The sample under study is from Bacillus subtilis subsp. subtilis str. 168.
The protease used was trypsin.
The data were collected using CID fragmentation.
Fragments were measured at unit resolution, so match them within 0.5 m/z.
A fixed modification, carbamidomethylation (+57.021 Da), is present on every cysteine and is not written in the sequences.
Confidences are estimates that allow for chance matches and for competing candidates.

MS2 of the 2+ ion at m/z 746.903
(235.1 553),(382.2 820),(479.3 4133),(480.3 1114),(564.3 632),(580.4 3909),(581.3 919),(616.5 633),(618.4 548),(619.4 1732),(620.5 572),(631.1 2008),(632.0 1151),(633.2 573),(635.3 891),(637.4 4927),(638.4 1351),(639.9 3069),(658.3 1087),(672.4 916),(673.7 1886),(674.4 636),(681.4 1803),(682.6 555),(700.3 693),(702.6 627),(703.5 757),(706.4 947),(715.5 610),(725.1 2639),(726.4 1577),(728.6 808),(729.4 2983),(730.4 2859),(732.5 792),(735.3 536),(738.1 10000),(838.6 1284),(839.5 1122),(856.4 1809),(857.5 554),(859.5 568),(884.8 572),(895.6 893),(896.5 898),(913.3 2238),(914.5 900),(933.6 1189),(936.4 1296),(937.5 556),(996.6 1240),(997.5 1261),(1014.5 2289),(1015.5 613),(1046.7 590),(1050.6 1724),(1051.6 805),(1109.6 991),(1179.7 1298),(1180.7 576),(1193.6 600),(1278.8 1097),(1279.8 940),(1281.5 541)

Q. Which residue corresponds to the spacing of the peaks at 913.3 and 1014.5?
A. The difference is 101.2, which corresponds to threonine (T), residue mass 101.0.

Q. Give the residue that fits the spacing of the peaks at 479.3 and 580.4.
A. The match is threonine (T): gap 101.1, residue mass 101.0.

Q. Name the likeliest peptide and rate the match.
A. TIVENGEIGTPHLL [almost certain]

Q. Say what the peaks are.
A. y3 382.2 | y4 479.3 | y4 iso1 480.3 | y5 580.4 | y5 iso1 581.3 | y6-H2O 619.4 | y6-H2O iso1 620.5 | y6 637.4 | y6 iso1 638.4 | y12++ 639.9 | b13++ 681.4 | b7-NH3 726.4 | y7-H2O 732.5 | precursor-H2O++ 738.1 | b8 856.4 | b8 iso1 857.5 | b9-NH3 896.5 | b9 913.3 | b9 iso1 914.5 | y9 936.4 | y9 iso1 937.5 | b10-H2O 996.6 | b10-NH3 997.5 | b10 1014.5 | b10 iso1 1015.5 | y10 1050.6 | y10 iso1 1051.6 | y11 1179.7 | y11 iso1 1180.7 | y12 1278.8 | y12 iso1 1279.8

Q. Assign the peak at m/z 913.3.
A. What appears at m/z 913.3 is b9, namely the first 9 residues (TIVENGEIG), charge 1+.

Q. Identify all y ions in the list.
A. y3, y4, y5, y6, y9, y10, y11 and y12.

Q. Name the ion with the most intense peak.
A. The m/z 738.1 peak is precursor-H2O++, meaning the whole peptide after loss of water.